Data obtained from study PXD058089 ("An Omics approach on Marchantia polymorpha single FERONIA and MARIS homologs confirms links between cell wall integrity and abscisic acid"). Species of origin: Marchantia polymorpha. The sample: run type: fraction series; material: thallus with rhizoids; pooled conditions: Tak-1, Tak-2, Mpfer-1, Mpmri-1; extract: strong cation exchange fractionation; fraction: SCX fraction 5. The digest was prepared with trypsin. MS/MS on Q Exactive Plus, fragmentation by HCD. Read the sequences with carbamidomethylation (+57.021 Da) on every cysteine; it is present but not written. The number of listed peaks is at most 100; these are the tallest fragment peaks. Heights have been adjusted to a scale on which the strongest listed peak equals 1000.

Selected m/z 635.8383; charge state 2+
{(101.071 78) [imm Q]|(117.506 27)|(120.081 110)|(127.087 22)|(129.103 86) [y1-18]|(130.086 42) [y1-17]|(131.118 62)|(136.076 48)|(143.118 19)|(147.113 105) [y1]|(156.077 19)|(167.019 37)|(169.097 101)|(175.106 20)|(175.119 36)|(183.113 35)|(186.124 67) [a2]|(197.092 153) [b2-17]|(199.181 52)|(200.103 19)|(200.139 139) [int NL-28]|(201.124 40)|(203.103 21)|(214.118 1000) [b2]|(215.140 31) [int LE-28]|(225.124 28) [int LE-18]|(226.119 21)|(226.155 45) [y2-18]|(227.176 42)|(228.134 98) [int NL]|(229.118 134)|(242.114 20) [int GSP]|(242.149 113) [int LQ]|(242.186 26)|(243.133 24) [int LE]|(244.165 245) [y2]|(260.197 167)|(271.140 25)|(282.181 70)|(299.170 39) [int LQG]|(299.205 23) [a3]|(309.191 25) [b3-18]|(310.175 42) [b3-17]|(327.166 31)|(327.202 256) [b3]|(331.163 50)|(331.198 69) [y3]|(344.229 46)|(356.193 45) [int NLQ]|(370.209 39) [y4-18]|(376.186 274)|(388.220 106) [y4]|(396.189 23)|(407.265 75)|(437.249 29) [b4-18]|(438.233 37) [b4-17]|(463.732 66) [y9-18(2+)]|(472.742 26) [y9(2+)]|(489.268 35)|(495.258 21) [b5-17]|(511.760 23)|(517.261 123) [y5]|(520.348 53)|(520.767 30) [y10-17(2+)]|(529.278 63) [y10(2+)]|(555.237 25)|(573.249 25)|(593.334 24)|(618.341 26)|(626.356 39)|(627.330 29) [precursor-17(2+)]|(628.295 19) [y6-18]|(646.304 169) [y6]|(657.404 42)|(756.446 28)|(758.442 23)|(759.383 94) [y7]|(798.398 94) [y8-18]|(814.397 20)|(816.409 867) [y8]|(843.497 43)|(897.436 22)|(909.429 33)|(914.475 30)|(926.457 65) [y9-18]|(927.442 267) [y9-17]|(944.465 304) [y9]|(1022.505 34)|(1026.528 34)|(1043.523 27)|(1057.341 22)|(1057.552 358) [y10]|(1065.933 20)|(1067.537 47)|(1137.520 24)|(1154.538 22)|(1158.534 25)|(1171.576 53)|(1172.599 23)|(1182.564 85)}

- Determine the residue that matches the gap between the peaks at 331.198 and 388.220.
  The separation is 57.022, consistent with glycine (G) at residue mass 57.021.

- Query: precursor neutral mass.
  1269.662 Da, where the mass equals 2 times (m/z − 1.00728).

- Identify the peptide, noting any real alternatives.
  VNLQGLEEGSPK
Conf.: near certain
Not ruled out: none in contention

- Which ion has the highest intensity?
  The m/z 214.118 peak is b2, meaning the first 2 residues (VN), charge 1+.